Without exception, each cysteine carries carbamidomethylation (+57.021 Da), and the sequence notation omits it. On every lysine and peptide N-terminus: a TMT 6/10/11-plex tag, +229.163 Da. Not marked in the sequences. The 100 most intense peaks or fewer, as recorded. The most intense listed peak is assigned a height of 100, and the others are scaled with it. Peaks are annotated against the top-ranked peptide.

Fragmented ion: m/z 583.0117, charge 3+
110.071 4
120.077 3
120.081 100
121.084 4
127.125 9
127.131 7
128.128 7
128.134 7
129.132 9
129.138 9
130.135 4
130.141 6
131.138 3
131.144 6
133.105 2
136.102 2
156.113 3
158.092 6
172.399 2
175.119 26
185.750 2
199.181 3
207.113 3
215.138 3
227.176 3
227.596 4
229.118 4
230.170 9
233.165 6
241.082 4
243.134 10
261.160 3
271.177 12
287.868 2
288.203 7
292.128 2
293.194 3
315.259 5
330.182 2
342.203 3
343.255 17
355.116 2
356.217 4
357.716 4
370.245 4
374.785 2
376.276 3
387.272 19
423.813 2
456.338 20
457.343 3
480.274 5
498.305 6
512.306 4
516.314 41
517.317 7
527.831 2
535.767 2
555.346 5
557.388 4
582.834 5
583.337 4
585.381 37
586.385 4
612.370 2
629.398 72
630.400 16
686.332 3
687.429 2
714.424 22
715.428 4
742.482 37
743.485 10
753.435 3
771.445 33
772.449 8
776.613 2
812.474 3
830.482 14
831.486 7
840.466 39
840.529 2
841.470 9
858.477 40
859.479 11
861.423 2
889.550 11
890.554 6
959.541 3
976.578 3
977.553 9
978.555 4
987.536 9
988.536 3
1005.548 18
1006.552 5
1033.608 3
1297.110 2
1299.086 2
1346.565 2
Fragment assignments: 120.081 (immonium F); 629.398 (y5); 516.314 (y4); 858.477 (b6); 840.466 (b6-H2O); 742.482 (y6); 585.381 (b3); 771.445 (b5); 175.119 (y1); 714.424 (b4); 456.338 (b2); 387.272 (y3); 1005.548 (b7); 343.255 (b1); 630.400 (y5 iso1); 830.482 (a6); 271.177 (y2-NH3); 859.479 (b6 iso1); 889.550 (y7); 743.485 (y6 iso1); 243.134 (internal-LE); 127.125 (reporter ion); 129.138 (reporter ion); 987.536 (b7-H2O); 841.470 (b6-H2O iso1); 230.170 (intact tag); 977.553 (a7); 129.132 (reporter ion); 772.449 (b5 iso1); 127.131 (reporter ion); 128.134 (reporter ion); 831.486 (a6 iso1); 288.203 (y2); 517.317 (y4 iso1); 128.128 (reporter ion); 131.144 (reporter ion); 158.092 (y1-NH3); 890.554 (y7 iso1); 233.165 (internal-FL-CO); 498.305 (y4-H2O); 130.141 (reporter ion); 315.259 (a1); 1006.552 (b7 iso1); 121.084 (immonium F iso1); 557.388 (a3); 356.217 (internal-LLE); 229.118 (internal-EV); 370.245 (y3-NH3); 586.385 (b3 iso1); 715.428 (b4 iso1); 130.135 (reporter ion); 978.555 (a7 iso1); 199.181 (internal-LL-CO); 976.578 (y8); 131.138 (reporter ion); 457.343 (b2 iso1); 227.176 (internal-LL); 342.203 (internal-LEV); 261.160 (internal-FL); 753.435 (b5-H2O); 215.138 (internal-LE-CO); 988.536 (b7-H2O iso1); 1033.608 (y9); 612.370 (y5-NH3); 292.128 (internal-GSF)
Plausible peptides:
1) ILEEGSFLLEVLR (confidence 99%)
Theoretical neutral mass: 1746.0130 Da
Mass error: +0.1 ppm
Intensity explained: 89%
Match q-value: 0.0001
Source protein: Cytochrome P450 2F2 (Cyp2f2, P33267)
Protein's organism: Mus musculus
Order not fixed by the main ion series: none

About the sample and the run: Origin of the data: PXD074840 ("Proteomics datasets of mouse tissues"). Taxon: Mus musculus. Conditions of this sample: strain: C57BL/6N; sex: male and female mixed in TMT set. The protease used was trypsin. Instrument = Orbitrap Exploris 240; fragmentation = HCD.